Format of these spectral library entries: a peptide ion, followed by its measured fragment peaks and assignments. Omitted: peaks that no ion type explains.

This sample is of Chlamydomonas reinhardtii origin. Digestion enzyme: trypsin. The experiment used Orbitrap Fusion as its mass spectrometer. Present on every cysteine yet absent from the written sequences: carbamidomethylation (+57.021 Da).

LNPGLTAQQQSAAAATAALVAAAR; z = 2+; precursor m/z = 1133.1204
    388.231	13 y4
    568.304	14 int PGLTAQ
    843.501	19 y9
    914.541	48 y10
    985.584	45 y11
    1010.539	15 y22-H2O²⁺
    1011.058	20 y22-NH3²⁺
    1019.556	100 y22²⁺
    1056.616	55 y12
    1127.654	18 y13
    1214.690	71 y14
    1342.738	51 y15
    1470.786	53 y16
    1598.852	46 y17
    1669.894	54 y18
    1770.938	39 y19
Confidence in the match: 0.99